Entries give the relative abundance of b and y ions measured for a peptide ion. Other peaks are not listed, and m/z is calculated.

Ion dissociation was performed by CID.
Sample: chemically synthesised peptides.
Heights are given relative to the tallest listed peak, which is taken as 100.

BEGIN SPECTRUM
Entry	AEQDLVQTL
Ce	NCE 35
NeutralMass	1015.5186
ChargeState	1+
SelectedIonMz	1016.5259
M/Z	I(rel)	ion
329.146	3.0	b3
361.208	1.0	y3
444.173	4.0	b4
460.277	2.0	y4
557.257	24.0	b5
573.361	1.0	y5
656.325	86.0	b6
688.388	2.0	y6
784.384	39.0	b7
816.446	10.0	y7
885.431	100.0	b8
END SPECTRUM

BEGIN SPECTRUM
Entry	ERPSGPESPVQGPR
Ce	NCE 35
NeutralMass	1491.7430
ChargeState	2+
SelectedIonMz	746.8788
M/Z	I(rel)	ion
272.172	1.8	y2
286.151	10.7	b2
329.193	3.6	y3
377.180	1.8	b7++
457.252	3.6	y4
527.257	1.8	b5
604.307	14.3	y12++
624.310	3.6	b6
653.373	12.5	y6
682.357	100.0	y13++
740.405	28.6	y7
753.353	8.9	b7
840.385	5.4	b8
966.500	10.7	y9
1023.522	8.9	y10
1036.506	7.1	b10
1110.554	3.6	y11
1164.564	10.7	b11
1207.607	57.1	y12
1221.586	5.4	b12
1318.639	1.8	b13
END SPECTRUM

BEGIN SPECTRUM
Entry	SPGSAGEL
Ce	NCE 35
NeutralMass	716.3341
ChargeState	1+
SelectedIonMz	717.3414
M/Z	I(rel)	ion
242.114	5.0	b3
318.166	2.0	y3
329.146	9.0	b4
389.203	3.0	y4
400.183	23.0	b5
457.204	9.0	b6
476.235	5.0	y5
533.257	13.0	y6
586.247	100.0	b7
630.309	14.0	y7
END SPECTRUM

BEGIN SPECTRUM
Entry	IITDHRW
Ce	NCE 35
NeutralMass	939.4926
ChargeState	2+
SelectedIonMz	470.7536
M/Z	I(rel)	ion
205.097	8.0	y1
227.175	24.0	b2
307.146	1.0	y4++
328.223	5.0	b3
357.670	48.0	y5++
361.198	7.0	y2
368.709	8.0	b6++
414.212	31.0	y6++
443.250	17.0	b4
498.257	30.0	y3
580.309	4.0	b5
613.284	13.0	y4
714.332	100.0	y5
736.410	7.0	b6
827.416	3.0	y6
END SPECTRUM

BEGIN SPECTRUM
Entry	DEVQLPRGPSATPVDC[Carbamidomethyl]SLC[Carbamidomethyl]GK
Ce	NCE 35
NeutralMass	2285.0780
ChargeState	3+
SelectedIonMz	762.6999
M/Z	I(rel)	ion
245.077	8.0	b2
344.145	9.0	b3
364.165	3.0	y3
469.707	2.0	y8++
472.204	8.0	b4
477.249	2.0	y4
496.762	1.0	b9++
518.234	47.0	y9++
540.278	3.0	b10++
564.281	3.0	y5
568.757	10.0	y10++
575.796	7.0	b11++
585.288	27.0	b5
604.276	5.0	y11++
626.320	50.0	b12++
647.792	1.0	y12++
674.846	3.0	b13++
682.341	5.0	b6
696.318	2.0	y13++
724.312	15.0	y6
781.894	2.0	b15++
802.880	1.0	y15++
838.442	3.0	b7
839.339	12.0	y7
851.406	100.0	y16++
861.909	3.0	b16++
895.463	2.0	b8
905.425	2.0	b17++
907.948	40.0	y17++
938.407	3.0	y8
961.967	3.0	b18++
971.977	51.0	y18++
992.516	2.0	b9
1021.512	19.0	y19++
1035.460	50.0	y9
1041.983	7.0	b19++
1070.494	2.0	b20++
1079.548	2.0	b10
1136.507	5.0	y10
1150.585	4.0	b11
1207.545	1.0	y11
1251.633	17.0	b12
END SPECTRUM

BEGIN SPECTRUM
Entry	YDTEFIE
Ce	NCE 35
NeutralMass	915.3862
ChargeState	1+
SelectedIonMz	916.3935
M/Z	I(rel)	ion
380.145	2.0	b3
408.213	2.0	y3
509.188	6.0	b4
537.255	2.0	y4
638.303	21.0	y5
656.256	36.0	b5
769.340	100.0	b6
END SPECTRUM

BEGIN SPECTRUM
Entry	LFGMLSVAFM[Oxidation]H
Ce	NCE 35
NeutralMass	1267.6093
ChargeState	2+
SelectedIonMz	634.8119
M/Z	I(rel)	ion
261.160	15.7	b2
303.112	5.9	y2
310.647	2.0	y5++
318.181	19.6	b3
449.222	19.6	b4
450.181	43.1	y3
476.225	13.7	y8++
504.736	45.1	y9++
521.218	64.7	y4
562.306	39.2	b5
578.270	33.3	y10++
620.286	47.1	y5
649.338	5.9	b6
707.318	100.0	y6
748.406	15.7	b7
819.443	11.8	b8
820.402	68.6	y7
951.443	9.8	y8
966.512	3.9	b9
1008.464	90.2	y9
1113.547	5.9	b10
END SPECTRUM

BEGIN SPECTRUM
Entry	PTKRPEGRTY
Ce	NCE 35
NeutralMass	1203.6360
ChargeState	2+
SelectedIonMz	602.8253
M/Z	I(rel)	ion
199.108	3.9	b2
283.129	3.9	y2
327.203	5.9	b3
439.230	3.9	y3
439.728	15.7	y7++
461.764	37.3	b8++
483.304	25.5	b4
496.251	86.3	y4
503.775	35.3	y8++
512.288	49.0	b9++
554.299	13.7	y9++
580.357	64.7	b5
625.294	2.0	y5
709.399	70.6	b6
722.347	100.0	y6
766.421	3.9	b7
878.448	2.0	y7
END SPECTRUM

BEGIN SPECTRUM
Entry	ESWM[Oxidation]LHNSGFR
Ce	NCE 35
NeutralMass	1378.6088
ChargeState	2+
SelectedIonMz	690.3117
M/Z	I(rel)	ion
322.187	4.3	y2
359.175	4.3	y6++
379.209	39.1	y3
403.161	13.0	b3
415.717	4.3	y7++
457.695	4.3	b7++
466.241	47.8	y4
489.235	17.4	y8++
501.211	17.4	b8++
529.722	8.7	b9++
550.197	39.1	b4
580.284	69.6	y5
582.274	34.8	y9++
603.256	8.7	b10++
625.790	82.6	y10++
663.281	39.1	b5
717.343	100.0	y6
800.340	30.4	b6
830.427	65.2	y7
914.383	21.7	b7
977.462	17.4	y8
1001.415	8.7	b8
1058.436	4.3	b9
1205.504	17.4	b10
1250.573	8.7	y10
END SPECTRUM

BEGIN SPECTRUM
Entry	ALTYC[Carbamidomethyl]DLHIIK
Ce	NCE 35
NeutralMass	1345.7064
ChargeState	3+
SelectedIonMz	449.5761
M/Z	I(rel)	ion
185.128	10.7	b2
286.176	1.8	b3
312.216	23.2	y5++
531.276	8.9	y8++
581.800	100.0	y9++
638.342	1.8	y10++
END SPECTRUM

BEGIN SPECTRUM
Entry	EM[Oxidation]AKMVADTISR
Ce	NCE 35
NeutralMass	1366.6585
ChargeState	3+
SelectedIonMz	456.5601
M/Z	I(rel)	ion
238.645	11.8	y4++
262.151	70.6	y2
296.158	17.7	y5++
331.677	17.7	y6++
353.667	11.8	b6++
375.235	82.4	y3
381.211	5.9	y7++
389.185	17.7	b7++
446.731	29.4	y8++
476.217	52.9	b4
497.223	5.9	b9++
510.779	17.7	y9++
546.298	41.2	y10++
591.310	100.0	y5
619.815	5.9	y11++
662.347	41.2	y6
END SPECTRUM

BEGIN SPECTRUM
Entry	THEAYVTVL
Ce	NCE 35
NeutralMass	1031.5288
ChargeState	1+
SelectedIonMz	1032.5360
M/Z	I(rel)	ion
439.194	3.0	b4
602.257	11.0	b5
701.325	31.0	b6
802.373	21.0	b7
901.441	100.0	b8
END SPECTRUM

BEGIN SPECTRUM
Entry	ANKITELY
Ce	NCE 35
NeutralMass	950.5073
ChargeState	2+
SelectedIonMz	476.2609
M/Z	I(rel)	ion
182.081	53.0	y1
295.165	7.0	y2
314.182	6.0	b3
329.182	2.0	b6++
383.721	2.0	y6++
385.724	7.0	b7++
638.340	16.0	y5
657.357	9.0	b6
770.441	100.0	b7
END SPECTRUM

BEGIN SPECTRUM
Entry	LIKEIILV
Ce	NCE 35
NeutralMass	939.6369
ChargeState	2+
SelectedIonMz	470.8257
M/Z	I(rel)	ion
227.175	32.0	b2
231.170	44.0	y2
344.254	13.0	y3
355.270	8.0	b3
357.742	1.0	y6++
412.286	95.0	b7++
457.338	1.0	y4
484.313	7.0	b4
586.381	5.0	y5
597.397	33.0	b5
710.481	100.0	b6
714.476	73.0	y6
823.565	74.0	b7
827.560	3.0	y7
END SPECTRUM